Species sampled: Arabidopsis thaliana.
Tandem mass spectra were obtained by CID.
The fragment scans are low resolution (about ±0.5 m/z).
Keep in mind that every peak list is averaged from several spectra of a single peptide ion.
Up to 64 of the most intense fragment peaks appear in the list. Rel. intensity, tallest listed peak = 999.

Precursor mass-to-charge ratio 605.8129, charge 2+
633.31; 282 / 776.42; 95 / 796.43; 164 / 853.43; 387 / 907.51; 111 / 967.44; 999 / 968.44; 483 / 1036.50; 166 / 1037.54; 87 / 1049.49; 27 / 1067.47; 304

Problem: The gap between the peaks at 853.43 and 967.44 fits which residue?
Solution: The two peaks differ by 114.01; this matches asparagine (N), residue mass 114.04.

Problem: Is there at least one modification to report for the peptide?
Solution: Modified: yes (an iTRAQ 4-plex tag on the N-terminus).

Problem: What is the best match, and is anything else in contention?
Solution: (+144.10)-VNGYSEIER
Confidence in the match: firm, 99%
Runners-up: nothing close

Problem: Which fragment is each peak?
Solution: y5 633.31, b6-H2O 776.42, y6 796.43, y7 853.43, b7 907.51, y8 967.44, y8 isotope 968.44, b8 1036.50, b8 isotope 1037.54

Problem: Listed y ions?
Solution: y5, y6, y7 and y8.